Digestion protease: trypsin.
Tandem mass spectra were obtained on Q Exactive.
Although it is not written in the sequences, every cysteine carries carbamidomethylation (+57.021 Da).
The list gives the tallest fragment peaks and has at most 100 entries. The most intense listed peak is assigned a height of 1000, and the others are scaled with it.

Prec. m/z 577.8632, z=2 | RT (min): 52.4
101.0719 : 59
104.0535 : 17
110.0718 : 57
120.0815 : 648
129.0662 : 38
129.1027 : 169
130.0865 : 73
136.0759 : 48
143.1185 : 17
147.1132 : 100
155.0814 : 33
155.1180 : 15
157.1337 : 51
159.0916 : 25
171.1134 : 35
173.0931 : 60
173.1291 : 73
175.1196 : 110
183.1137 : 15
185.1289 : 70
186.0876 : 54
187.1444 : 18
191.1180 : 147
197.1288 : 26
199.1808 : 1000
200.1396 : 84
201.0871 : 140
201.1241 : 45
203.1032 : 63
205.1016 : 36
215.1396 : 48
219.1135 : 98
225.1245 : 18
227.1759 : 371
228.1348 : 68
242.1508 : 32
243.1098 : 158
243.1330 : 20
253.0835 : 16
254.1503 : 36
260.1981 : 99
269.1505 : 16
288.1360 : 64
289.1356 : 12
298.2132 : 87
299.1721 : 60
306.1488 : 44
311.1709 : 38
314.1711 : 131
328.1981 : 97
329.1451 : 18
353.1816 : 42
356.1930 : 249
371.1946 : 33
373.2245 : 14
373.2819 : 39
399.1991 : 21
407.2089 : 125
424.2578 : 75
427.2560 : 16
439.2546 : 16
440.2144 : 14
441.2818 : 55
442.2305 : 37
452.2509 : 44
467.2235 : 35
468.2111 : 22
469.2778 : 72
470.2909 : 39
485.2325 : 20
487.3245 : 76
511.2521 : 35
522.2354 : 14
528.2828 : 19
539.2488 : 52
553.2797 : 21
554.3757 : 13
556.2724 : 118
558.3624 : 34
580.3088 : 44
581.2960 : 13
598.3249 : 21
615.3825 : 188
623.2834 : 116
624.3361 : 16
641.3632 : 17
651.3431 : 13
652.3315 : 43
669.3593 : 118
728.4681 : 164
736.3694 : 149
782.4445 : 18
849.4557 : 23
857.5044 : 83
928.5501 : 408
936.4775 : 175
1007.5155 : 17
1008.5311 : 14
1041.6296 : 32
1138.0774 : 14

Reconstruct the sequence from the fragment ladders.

The precursor appears at m/z 577.8632 with charge 2+; its neutral mass is 1153.712 Da.

The y series goes from the C-terminus, and its starting value is water plus a proton (19.018):
y1 147.1132: +128.0954 = K
y2 260.1981: +113.0849 = L/I
y3 373.2819: +113.0838 = L/I
y4 487.3245: +114.0426 = N
y5 558.3624: +71.0379 = A
y6 615.3825: +57.0201 = G
y7 728.4681: +113.0856 = L/I
y8 857.5044: +129.0363 = E
y9 928.5501: +71.0457 = A
y10 1041.6296: +113.0795 = L/I
What is left from the last y ion to MH+: 113.09 = L/I

b ladder as read from the N-terminus, with a proton (1.007) as the base:
b2 227.1759: +226.1686 = perhaps L/I + L/I
b3 298.2132: +71.0373 = A
b4 427.2560: +129.0428 = E
b? 782.4445: +355.1885 = an unresolved gap
End of the b ladder to MH+ - H2O: 354.26 = an unresolved gap

This spectrum was matched to IIAELGANIIK, which has a computed mass of 1153.707 Da. The masses do not tell L from I, so that choice is not read from the ladders.

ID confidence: near certain, 99%
Marked peaks: 147.1132 [y(1)]; 260.1981 [y(2)]; 373.2819 [y(3)]; 487.3245 [y(4)]; 558.3624 [y(5)]; 615.3825 [y(6)]; 728.4681 [y(7)]; 857.5044 [y(8)]; 928.5501 [y(9)]; 1041.6296 [y(10)]; 227.1759 [b(2)]; 298.2132 [b(3)]; 427.2560 [b(4)]; 782.4445 [b(8)]; 129.1027 [y(1)-H2O]; 130.0865 [y(1)-NH3]; 199.1808 [a(2)]; 242.1508 [int. LGA]; 243.1098 [int. GAN]; 299.1721 [int. ANI]; 314.1711 [int. IAE]; 356.1930 [int. LGAN]; 371.1946 [int. AELG]
Apparently also in the isolation window: FASLLTDTMR, charge 2, m/z 577.80; its peaks: 175.1196 [y(1)]; 219.1135 [b(2)]; 407.2089 [y(3)]; 522.2354 [y(4)]; 623.2834 [y(5)]; 736.3694 [y(6)]; 849.4557 [y(7)]; 936.4775 [y(8)]; 1007.5155 [y(9)]